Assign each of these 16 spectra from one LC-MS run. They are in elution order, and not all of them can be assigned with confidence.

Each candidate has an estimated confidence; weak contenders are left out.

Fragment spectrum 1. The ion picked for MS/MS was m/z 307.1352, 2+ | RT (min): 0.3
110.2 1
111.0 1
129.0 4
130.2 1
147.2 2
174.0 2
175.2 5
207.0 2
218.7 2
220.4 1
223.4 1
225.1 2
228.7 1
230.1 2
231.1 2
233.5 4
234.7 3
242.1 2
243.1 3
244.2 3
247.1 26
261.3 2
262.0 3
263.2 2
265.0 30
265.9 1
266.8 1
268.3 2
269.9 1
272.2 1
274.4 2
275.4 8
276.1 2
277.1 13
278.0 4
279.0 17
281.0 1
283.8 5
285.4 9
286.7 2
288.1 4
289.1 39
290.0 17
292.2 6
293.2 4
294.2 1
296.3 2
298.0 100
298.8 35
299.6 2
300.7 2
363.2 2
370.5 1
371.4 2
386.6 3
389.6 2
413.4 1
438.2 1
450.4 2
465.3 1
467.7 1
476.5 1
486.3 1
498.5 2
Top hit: unidentified

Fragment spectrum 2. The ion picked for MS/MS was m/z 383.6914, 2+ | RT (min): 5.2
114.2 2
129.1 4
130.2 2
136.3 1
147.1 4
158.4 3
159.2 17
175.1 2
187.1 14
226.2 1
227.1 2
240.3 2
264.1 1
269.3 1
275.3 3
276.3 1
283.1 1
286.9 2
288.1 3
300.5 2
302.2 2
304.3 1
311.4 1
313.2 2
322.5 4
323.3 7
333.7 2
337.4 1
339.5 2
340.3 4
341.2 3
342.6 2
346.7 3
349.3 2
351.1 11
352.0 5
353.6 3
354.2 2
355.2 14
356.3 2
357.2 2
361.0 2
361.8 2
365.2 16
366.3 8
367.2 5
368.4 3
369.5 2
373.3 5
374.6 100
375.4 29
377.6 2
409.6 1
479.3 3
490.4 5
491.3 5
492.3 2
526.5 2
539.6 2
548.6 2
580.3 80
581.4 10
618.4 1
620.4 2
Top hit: unassigned

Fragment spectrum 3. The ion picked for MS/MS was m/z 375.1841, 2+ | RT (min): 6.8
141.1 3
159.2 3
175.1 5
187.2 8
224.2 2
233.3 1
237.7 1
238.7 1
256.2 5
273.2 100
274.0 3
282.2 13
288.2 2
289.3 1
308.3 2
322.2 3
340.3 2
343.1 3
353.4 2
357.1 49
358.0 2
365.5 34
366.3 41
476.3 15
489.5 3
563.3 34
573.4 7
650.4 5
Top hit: VSSPGM(ox)R - 0.85
Intensity explained: 66%
Peaks accounted for: [(159.2, "a2"), (175.1, "y1"), (187.2, "b2"), (256.2, "b3-18"), (273.2, "y5-18^2+"), (282.2, "y5^2+"), (322.2, "y2"), (366.3, "p-18^2+"), (476.3, "y4"), (563.3, "y5"), (650.4, "y6")]

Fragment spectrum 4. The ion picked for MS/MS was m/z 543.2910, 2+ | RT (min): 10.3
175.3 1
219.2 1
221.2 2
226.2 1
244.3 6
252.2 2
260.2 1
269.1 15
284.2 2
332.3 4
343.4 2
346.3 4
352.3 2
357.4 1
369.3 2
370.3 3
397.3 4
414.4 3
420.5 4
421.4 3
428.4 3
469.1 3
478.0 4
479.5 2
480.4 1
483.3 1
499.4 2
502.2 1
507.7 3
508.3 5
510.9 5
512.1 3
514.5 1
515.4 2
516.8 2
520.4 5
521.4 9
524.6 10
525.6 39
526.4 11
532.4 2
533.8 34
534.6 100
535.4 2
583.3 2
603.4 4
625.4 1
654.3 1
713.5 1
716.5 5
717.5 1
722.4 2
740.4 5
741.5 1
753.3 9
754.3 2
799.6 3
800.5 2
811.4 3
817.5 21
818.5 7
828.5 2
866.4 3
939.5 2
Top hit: MHTIAADAKK - 0.99
Intensity explained: 47%
Peaks accounted for: [(269.1, "b2"), (346.3, "y3"), (352.3, "b3-18"), (370.3, "b3"), (478.0, "y9^2+"), (534.6, "p-18^2+"), (603.4, "y6"), (716.5, "y7"), (717.5, "y7 M+1"), (722.4, "b7-18"), (740.4, "b7"), (741.5, "b7 M+1"), (799.6, "y8-18"), (811.4, "b8"), (817.5, "y8"), (818.5, "y8 M+1"), (939.5, "b9")]

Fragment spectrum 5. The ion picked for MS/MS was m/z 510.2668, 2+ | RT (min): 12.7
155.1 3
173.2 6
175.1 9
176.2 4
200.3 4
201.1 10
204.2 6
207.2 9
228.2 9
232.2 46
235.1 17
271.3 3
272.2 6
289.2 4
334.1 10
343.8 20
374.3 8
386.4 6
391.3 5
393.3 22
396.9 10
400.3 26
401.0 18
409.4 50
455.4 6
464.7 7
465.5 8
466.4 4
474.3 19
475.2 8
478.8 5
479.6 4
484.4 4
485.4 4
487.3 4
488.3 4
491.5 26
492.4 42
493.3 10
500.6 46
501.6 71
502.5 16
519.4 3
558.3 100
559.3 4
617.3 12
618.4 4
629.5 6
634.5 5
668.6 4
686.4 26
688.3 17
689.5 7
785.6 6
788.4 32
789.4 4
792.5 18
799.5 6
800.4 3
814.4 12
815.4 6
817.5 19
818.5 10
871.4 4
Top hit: NLYKDNPR - 0.85
Intensity explained: 18%
Peaks accounted for: [(175.1, "y1"), (228.2, "b2"), (272.2, "y2"), (374.3, "b3-17"), (391.3, "b3"), (396.9, "y6^2+"), (501.6, "p-18^2+"), (519.4, "b4"), (617.3, "b5-17"), (618.4, "b5-17 M+1"), (629.5, "y5"), (634.5, "b5"), (792.5, "y6")]

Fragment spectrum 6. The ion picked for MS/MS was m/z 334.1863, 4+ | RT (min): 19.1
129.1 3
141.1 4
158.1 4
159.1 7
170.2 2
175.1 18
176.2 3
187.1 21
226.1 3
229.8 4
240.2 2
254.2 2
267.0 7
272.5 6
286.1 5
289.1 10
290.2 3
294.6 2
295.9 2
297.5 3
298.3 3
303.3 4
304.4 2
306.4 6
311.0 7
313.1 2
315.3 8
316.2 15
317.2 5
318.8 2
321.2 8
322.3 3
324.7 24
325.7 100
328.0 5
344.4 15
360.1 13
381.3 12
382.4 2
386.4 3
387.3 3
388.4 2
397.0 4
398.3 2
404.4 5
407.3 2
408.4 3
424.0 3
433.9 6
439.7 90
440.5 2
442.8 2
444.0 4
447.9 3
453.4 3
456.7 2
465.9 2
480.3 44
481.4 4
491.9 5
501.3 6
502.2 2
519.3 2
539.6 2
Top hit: QQFDKPSVTKR - 0.95
Intensity explained: 9%
Peaks accounted for: [(175.1, "y1"), (303.3, "y2"), (344.4, "y6^2+"), (360.1, "y9^3+")]

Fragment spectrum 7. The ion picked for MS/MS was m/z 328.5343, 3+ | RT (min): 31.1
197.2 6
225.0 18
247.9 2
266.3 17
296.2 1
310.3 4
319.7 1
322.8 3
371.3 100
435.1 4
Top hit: EIPIRVEK - 0.90
Intensity explained: 87%
Peaks accounted for: [(225.0, "b2-18"), (247.9, "y6^3+"), (266.3, "y4^2+"), (371.3, "y6^2+")]

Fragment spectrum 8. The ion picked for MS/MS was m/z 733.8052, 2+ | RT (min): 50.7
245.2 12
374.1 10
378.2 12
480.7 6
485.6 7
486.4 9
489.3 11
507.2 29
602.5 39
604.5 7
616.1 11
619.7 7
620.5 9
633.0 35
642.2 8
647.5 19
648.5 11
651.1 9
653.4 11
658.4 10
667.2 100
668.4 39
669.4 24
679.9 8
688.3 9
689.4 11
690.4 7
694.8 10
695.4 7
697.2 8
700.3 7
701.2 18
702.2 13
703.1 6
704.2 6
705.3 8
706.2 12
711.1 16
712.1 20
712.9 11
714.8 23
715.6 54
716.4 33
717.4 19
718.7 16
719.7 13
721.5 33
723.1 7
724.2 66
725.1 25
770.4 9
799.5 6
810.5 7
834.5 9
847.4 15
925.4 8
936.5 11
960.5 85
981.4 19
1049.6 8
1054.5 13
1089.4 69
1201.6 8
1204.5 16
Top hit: QM(ox)PIM(ox)VDIEDED - 0.80
Peaks accounted for: [(378.2, "y3"), (507.2, "y4"), (847.4, "b7"), (960.5, "b8"), (981.4, "y8"), (1089.4, "b9"), (1204.5, "b10")]

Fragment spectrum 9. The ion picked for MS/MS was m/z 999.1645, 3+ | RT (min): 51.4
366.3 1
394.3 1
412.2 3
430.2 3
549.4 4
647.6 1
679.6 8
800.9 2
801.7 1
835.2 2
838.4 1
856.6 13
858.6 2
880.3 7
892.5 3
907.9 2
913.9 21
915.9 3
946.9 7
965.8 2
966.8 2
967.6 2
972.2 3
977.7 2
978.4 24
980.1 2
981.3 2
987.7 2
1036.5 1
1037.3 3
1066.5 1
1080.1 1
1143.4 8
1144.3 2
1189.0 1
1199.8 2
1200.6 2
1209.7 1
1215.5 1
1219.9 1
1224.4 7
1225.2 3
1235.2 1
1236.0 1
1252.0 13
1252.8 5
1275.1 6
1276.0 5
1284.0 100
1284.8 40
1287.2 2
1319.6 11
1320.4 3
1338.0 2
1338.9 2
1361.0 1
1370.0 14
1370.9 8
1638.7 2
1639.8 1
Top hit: TGVTAPAINVIENDKDYKVEM(ox)AAPGM(ox)TK - 0.98
Intensity explained: 55%
Peaks accounted for: [(412.2, "b5-18"), (430.2, "b5"), (549.4, "y5"), (679.6, "y12^2+"), (856.6, "y23^3+"), (892.5, "b17-18^2+"), (913.9, "y25^3+"), (915.9, "y16^2+"), (967.6, "y9"), (980.1, "y17^2+"), (1143.4, "y20^2+"), (1199.8, "y21^2+"), (1224.4, "b23^2+"), (1284.0, "y23^2+"), (1319.6, "y24^2+"), (1370.0, "y25^2+"), (1638.7, "b16"), (1639.8, "b16 M+1")]

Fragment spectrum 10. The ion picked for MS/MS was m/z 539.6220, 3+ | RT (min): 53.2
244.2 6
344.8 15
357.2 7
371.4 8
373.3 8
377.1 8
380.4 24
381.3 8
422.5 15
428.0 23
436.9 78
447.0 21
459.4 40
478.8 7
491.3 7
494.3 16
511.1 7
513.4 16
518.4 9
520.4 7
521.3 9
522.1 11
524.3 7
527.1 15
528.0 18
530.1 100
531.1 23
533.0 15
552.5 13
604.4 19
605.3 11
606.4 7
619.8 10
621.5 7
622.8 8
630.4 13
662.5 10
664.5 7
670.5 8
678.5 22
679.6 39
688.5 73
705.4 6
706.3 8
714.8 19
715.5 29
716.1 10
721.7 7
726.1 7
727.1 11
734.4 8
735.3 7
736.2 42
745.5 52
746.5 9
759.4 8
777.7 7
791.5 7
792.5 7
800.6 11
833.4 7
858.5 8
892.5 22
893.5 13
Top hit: GHHQLDALDEQILK - 0.75
Peaks accounted for: [(344.8, "b6^2+"), (371.4, "b7-18^2+"), (373.3, "y3"), (380.4, "b7^2+"), (436.9, "b8^2+"), (494.3, "b9^2+"), (622.8, "b11^2+"), (630.4, "y5"), (679.6, "b12^2+"), (688.5, "b6"), (736.2, "b13^2+"), (745.5, "y6"), (746.5, "y6 M+1"), (759.4, "b7"), (858.5, "y7")]

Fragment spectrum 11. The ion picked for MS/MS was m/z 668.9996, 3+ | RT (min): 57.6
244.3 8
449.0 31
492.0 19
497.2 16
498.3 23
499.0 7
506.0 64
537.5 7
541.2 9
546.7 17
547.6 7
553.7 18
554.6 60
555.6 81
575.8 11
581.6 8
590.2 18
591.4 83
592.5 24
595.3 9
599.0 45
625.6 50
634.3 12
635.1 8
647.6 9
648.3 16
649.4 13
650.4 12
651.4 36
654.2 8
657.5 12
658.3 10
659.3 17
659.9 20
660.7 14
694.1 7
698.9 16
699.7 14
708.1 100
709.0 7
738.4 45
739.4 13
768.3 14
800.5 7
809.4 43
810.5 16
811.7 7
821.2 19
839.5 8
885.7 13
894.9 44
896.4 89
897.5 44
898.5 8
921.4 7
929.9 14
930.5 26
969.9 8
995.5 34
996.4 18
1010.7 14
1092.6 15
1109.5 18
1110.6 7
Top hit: FGHINAQEIVSAM(ox)PEFAK - 0.99
Intensity explained: 67%
Peaks accounted for: [(449.0, "y8^2+ or b8^2+"), (498.3, "y9^2+"), (506.0, "b9^2+"), (554.6, "y10^2+"), (555.6, "b10^2+"), (591.4, "y5"), (592.5, "y5 M+1"), (599.0, "b11^2+"), (625.6, "b12-18^2+"), (634.3, "b12^2+"), (698.9, "b13-18^2+"), (708.1, "b13^2+"), (738.4, "y6"), (739.4, "y6 M+1"), (768.3, "b7"), (809.4, "y7"), (810.5, "y7 M+1"), (821.2, "b15^2+"), (894.9, "b16^2+"), (896.4, "y8"), (929.9, "b17^2+ or y17^2+"), (995.5, "y9"), (996.4, "y9 M+1"), (1010.7, "b9"), (1092.6, "b10-17"), (1109.5, "b10"), (1110.6, "b10 M+1")]

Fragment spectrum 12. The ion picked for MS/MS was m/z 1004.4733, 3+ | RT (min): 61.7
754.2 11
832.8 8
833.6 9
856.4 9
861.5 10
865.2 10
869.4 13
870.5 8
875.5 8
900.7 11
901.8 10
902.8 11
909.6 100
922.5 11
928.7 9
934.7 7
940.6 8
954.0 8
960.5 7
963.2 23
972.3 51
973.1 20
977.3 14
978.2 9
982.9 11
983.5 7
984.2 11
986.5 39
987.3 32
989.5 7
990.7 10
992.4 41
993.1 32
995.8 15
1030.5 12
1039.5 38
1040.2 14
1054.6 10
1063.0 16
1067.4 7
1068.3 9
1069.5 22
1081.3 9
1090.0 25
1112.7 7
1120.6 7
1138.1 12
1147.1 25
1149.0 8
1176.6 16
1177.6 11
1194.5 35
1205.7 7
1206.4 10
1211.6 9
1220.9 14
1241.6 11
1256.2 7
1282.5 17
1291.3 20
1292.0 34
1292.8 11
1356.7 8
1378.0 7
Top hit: ATVQTAFNTPYPGPNGIGGVTVDGNSSDM(ox)K - 0.90
Intensity explained: 41%
Peaks accounted for: [(754.2, "y7"), (869.4, "y8"), (870.5, "y8 M+1"), (909.6, "y19^2+"), (922.5, "b19^2+"), (934.7, "b9"), (972.3, "b20^2+"), (1039.5, "y21^2+"), (1069.5, "y10"), (1090.0, "y22^2+"), (1120.6, "b23-18^2+"), (1147.1, "y23^2+"), (1176.6, "b11-18"), (1177.6, "b11-18 M+1"), (1194.5, "b11"), (1220.9, "y24^2+"), (1256.2, "y25^2+"), (1282.5, "y13")]

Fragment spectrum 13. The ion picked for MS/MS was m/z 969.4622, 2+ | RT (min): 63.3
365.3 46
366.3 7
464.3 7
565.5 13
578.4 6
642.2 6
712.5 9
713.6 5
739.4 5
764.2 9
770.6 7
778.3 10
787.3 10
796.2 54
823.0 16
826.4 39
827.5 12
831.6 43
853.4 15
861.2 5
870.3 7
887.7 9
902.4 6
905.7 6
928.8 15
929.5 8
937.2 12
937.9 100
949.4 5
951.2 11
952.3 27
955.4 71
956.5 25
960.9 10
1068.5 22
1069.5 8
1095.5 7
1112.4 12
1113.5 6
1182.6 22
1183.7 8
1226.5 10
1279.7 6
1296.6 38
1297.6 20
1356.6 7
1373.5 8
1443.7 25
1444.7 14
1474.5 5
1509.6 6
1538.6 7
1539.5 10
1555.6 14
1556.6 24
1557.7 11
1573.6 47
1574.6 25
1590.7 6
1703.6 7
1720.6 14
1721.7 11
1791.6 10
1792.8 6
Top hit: YLAFM(ox)NNIENM(ox)TVFAK - 0.99
Intensity explained: 68%
Peaks accounted for: [(365.3, "y3"), (366.3, "y3 M+1"), (464.3, "y4"), (565.5, "y5"), (642.2, "b5"), (712.5, "y6"), (713.6, "y6 M+1"), (739.4, "b6-17"), (796.2, "y13^2+"), (826.4, "y7"), (827.5, "y7 M+1"), (831.6, "y14^2+"), (853.4, "b7-17"), (870.3, "b7"), (955.4, "y8"), (956.5, "y8 M+1"), (1068.5, "y9"), (1069.5, "y9 M+1"), (1095.5, "b9-17"), (1112.4, "b9"), (1113.5, "b9 M+1"), (1182.6, "y10"), (1183.7, "y10 M+1"), (1226.5, "b10"), (1279.7, "y11-17"), (1296.6, "y11"), (1297.6, "y11 M+1"), (1356.6, "b11-17"), (1373.5, "b11"), (1443.7, "y12"), (1444.7, "y12 M+1"), (1474.5, "b12"), (1556.6, "b13-17"), (1557.7, "b13-17 M+1"), (1573.6, "b13"), (1574.6, "b13 M+1"), (1590.7, "y13"), (1720.6, "b14"), (1721.7, "b14 M+1")]

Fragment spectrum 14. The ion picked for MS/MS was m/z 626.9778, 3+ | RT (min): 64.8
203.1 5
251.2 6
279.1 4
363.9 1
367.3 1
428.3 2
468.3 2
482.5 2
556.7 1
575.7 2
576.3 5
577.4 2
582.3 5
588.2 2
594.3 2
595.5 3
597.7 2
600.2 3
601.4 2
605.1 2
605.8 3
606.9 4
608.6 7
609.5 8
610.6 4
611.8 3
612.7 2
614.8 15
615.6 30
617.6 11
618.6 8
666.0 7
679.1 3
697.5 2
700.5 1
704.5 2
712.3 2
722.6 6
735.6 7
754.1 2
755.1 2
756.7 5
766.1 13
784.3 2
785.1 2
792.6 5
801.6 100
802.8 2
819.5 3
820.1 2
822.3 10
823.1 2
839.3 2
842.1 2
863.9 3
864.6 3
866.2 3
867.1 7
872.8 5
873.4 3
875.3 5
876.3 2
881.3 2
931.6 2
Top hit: no confident match

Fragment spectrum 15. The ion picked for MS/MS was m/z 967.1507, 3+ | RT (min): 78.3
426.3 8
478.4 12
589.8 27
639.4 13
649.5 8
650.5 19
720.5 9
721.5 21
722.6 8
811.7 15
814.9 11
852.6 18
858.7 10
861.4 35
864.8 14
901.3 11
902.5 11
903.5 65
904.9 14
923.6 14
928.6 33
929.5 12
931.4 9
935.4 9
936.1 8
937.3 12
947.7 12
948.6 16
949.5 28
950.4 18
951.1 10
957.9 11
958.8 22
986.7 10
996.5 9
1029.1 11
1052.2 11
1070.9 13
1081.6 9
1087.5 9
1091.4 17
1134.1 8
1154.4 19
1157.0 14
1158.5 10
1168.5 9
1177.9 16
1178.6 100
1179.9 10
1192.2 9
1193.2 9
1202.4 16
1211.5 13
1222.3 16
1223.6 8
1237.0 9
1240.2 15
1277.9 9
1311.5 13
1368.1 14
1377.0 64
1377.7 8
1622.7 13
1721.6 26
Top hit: IISLADIAMYTDDAEVPLYDVLEAMK - 0.90
Intensity explained: 46%
Peaks accounted for: [(478.4, "y4"), (589.8, "y10^2+"), (639.4, "y11^2+"), (811.7, "b15^2+"), (852.6, "b16-18^2+"), (861.4, "b16^2+"), (904.9, "y16^2+"), (928.6, "b9"), (929.5, "b9 M+1"), (986.7, "y17^2+"), (1052.2, "y18^2+"), (1081.6, "y9"), (1087.5, "y19^2+"), (1091.4, "b10"), (1178.6, "y10"), (1211.5, "b22^2+"), (1237.0, "y22^2+"), (1311.5, "b24^2+"), (1368.1, "b25-18^2+"), (1377.0, "b25^2+"), (1622.7, "b15"), (1721.6, "b16")]

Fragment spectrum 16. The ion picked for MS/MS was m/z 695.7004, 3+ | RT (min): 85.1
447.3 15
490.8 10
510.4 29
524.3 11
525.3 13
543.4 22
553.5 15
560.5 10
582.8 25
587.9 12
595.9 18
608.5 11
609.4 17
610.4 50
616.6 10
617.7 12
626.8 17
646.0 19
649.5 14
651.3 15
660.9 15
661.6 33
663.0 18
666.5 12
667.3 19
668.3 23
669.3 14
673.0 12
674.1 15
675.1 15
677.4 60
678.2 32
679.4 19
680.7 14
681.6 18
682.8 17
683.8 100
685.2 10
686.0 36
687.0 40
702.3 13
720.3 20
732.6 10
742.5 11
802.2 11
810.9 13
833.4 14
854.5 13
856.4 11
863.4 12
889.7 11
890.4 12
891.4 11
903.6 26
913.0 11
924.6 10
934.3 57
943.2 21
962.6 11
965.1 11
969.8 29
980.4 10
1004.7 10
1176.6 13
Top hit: VTFDSGILFTTGNATLSAAAK - 0.99
Intensity explained: 36%
Peaks accounted for: [(447.3, "y5"), (543.4, "y6-17"), (553.5, "y12^2+"), (560.5, "y6"), (626.8, "y13^2+"), (661.6, "y7"), (677.4, "b13^2+"), (683.8, "y14^2+"), (720.3, "b7"), (732.6, "y8"), (833.4, "b8"), (903.6, "y10"), (934.3, "b19^2+ or y19-18^2+"), (943.2, "y19^2+"), (962.6, "b9-18"), (980.4, "b9"), (1004.7, "y11")]

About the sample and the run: Organism(s): Bacteroides thetaiotaomicron. Bacteroides thetaiotaomicron strain 3731 was grown on seaweed-derived carrageenan or galactose as the sole carbon source, in triplicate. Soluble, secreted and membrane proteomes were enriched and analysed by LC-MS/MS to find proteins used in seaweed polysaccharide degradation. Cells harvested in mid-exponential phase; soluble proteome by sonication, then SDS-PAGE with 10 gel slices and trypsin digestion; nano-UPLC C18 reversed-phase on LTQ-Orbitrap. Sample conditions: strain: 3731. Peptides were produced with trypsin as the protease. The mass spectrometer used was LTQ Orbitrap Classic, with CID as the fragmentation method. Fragment m/z values are accurate only to about 0.5.